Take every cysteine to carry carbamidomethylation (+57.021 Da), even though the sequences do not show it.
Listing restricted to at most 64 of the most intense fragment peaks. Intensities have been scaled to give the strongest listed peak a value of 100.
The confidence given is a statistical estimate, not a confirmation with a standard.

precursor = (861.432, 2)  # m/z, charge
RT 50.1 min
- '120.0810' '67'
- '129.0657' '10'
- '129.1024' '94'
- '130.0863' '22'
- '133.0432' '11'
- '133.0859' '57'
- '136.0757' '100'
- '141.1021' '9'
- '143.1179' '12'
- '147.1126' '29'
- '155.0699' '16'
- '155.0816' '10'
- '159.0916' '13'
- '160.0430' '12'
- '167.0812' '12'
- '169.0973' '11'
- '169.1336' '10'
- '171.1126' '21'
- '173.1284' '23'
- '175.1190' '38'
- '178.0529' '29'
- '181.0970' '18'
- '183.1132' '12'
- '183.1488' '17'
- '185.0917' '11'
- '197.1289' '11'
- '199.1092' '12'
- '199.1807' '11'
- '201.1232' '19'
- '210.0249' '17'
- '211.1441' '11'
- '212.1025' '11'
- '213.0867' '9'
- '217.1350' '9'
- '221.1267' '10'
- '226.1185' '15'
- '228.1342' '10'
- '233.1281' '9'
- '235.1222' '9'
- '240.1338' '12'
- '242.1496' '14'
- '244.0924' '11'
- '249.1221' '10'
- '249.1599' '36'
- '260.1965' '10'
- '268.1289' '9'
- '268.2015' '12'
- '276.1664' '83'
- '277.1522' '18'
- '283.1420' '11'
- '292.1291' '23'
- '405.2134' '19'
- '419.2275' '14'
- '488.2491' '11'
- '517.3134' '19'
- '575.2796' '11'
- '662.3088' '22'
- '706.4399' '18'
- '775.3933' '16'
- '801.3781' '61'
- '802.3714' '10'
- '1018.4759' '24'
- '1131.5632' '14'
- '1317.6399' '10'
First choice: IYQWINELSSPDTR 99%
Theoretical neutral mass: 1720.8420 Da
Matched intensity: 31%
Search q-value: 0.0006
Residues whose order the peaks leave open: I1-Y2, N6-E7, P11-D12
Peak assignments: 175.1190 [y1]; 276.1664 [y2]; 488.2491 [y4]; 575.2796 [y5]; 662.3088 [y6]; 775.3933 [y7]; 1018.4759 [y9]; 1131.5632 [y10]; 1317.6399 [y11]; 277.1522 [b2]; 405.2134 [b3]; 249.1599 [a2]; 136.0757 [imm. Y]; 159.0916 [imm. W]

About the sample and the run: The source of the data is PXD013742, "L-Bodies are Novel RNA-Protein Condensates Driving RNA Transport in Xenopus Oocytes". The sample material stems from Xenopus laevis. The sample: material: oocyte lysate, cross-linked, size-exclusion void-volume fractions; time: stage II oocyte. Enzymatic digestion was performed using trypsin. Acquisition was done on Q Exactive.